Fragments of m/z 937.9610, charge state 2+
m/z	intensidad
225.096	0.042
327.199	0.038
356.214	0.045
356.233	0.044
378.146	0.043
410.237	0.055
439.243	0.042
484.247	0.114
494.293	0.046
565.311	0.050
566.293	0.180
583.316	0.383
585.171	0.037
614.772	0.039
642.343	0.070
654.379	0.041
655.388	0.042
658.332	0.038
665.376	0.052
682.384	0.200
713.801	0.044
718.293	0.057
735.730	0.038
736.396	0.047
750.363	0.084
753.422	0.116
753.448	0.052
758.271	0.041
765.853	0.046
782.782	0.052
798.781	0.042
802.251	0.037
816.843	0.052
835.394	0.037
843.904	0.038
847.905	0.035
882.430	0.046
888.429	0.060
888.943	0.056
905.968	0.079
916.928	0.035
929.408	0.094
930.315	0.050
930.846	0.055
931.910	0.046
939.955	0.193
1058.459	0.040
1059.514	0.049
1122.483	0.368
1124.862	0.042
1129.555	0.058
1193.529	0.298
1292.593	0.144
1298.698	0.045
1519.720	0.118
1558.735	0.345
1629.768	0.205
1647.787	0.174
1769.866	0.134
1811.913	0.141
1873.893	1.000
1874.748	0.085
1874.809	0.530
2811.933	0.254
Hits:
- VQQQVVAGM(ox)NYM(ox)FTVK (0.99)
Modifications: oxidation on M9 and oxidation on M12
Chemical formula: C82H131N21O25S2
Theoretical neutral mass: 1873.9066 Da
Explained intensity: 35%
Neutral mass: 1873.907 Da
Order not shown by the fragments: G8-M12, F13-K16
Fragment ions:
- int QVV, 327.199
- b4, 484.247
- y4, 494.293
- b5-H2O, 565.311
- b5-NH3, 566.293
- b5, 583.316
- b6, 682.384
- b7-NH3, 736.396
- b7, 753.422
- y15²⁺, 888.429
- y9, 1122.483
- y10, 1193.529
- y11, 1292.593
- y13, 1519.720
- y14-H2O, 1629.768
- y14, 1647.787

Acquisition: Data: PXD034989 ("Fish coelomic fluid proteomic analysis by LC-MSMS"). The protein sample was treated with trypsin for digestion. MS used: timsTOF Pro.